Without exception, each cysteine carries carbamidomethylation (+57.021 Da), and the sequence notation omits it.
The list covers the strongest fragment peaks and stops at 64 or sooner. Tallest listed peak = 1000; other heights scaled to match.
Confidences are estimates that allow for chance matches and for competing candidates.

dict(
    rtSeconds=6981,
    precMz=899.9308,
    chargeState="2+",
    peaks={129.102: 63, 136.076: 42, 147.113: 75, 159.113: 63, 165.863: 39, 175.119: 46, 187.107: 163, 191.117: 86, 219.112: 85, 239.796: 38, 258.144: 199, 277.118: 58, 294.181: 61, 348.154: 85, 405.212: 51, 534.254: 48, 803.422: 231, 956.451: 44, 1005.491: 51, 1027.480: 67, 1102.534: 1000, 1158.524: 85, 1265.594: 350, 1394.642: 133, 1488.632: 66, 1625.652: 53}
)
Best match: SVAFEYPSDAVEEVTR [very strong, 99%]
Mods: none; Elemental formula: C79H119N19O29; Explained intensity: 82%; Backbone bonds with an ion: 8 of 15; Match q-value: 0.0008; Peptide ends: one end was not made by the enzyme; Order not shown by the fragments: S1-V2, S8-D9, A10-T15
Fragment ions: {"y10": 1102.534, "y11": 1265.594, "y7": 803.422, "b3": 258.144, "b2": 187.107, "y12": 1394.642, "internal AF-CO": 191.117, "internal AF": 219.112, "internal AFE": 348.154, "a2": 159.113, "internal FE": 277.118, "b4": 405.212, "y9": 1005.491, "b5": 534.254, "y1": 175.119, "imm(Y)": 136.076}

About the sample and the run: Digestion protease: trypsin. Mass spectrometer: Q Exactive Plus.